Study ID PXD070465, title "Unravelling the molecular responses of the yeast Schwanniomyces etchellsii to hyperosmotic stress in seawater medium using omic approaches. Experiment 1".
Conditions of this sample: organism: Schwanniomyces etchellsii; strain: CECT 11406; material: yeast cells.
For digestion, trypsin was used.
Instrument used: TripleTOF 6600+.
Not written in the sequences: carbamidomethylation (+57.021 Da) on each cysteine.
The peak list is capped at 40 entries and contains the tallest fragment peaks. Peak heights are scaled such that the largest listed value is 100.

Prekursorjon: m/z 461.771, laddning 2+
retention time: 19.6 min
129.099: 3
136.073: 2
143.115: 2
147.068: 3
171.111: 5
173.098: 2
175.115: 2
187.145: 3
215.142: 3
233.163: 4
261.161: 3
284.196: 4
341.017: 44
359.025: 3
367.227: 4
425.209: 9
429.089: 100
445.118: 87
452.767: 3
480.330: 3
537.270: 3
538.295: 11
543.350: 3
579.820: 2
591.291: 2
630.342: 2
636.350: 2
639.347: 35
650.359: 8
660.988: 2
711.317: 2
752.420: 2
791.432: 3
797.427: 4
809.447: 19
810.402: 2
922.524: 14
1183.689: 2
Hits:
* LGITLYSR	99%
Calculated mass: 921.5284 Da
Intensity explained: 28%
Cleavages seen: 6 of 7
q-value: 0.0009
Measured neutral mass: 921.527 Da
Fragment matches: 639.347 y5 | 809.447 y7 | 922.524 precursor | 538.295 y4 | 425.209 y3 | 171.111 b2 | 284.196 b3 | 367.227 b4-H2O | 452.767 precursor-H2O++ | 791.432 y7-H2O | 752.420 y6 | 136.073 imm(Y) | 143.115 a2 | 175.115 y1